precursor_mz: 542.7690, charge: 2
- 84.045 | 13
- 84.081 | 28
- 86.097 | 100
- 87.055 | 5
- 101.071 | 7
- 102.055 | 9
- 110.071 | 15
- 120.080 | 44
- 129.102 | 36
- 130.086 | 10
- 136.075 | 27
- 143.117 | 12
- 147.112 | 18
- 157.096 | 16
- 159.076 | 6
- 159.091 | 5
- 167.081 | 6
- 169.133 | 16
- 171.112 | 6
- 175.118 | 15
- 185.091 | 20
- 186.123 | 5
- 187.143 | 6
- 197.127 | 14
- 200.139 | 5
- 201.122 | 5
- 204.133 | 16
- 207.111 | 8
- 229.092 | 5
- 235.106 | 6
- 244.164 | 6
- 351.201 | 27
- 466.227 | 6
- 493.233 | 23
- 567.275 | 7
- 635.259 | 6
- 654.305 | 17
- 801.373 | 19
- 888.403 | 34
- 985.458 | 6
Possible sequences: {"VPSFSTDFGK": "almost certain"}
Modified residues: none | Theoretical neutral mass: 1083.5237 Da | Precursor mass error: -0.2 ppm | Matched intensity: 60% | Bond coverage: 9 of 9 | Protein: SAP domain-containing protein (PHATRDRAFT_43037, B7FQE7) | Location: 646-655 | Neutral mass: 1083.523 Da | Order not fixed by the main ion series: none
Annotated peaks:
- 120.080: F immonium
- 129.102: y1-H2O
- 888.403: y8
- 84.081: K-NH3 immonium
- 351.201: y3
- 493.233: y9²⁺
- 185.091: internal-PS
- 801.373: y7
- 147.112: y1
- 654.305: y6
- 157.096: internal-PS-CO
- 204.133: y2
- 169.133: a2
- 197.127: b2
- 130.086: y1-NH3
- 207.111: internal-SF-CO
- 567.275: y5
- 167.081: internal-PS-H2O
- 235.106: internal-SF
- 985.458: y9
- 466.227: y4
- 186.123: y2-H2O

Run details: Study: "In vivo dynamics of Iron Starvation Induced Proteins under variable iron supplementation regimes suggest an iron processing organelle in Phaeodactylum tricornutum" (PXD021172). The analysed material came from Phaeodactylum tricornutum. Sample conditions: material: cells. Digest: trypsin. Acquired on Q Exactive Plus.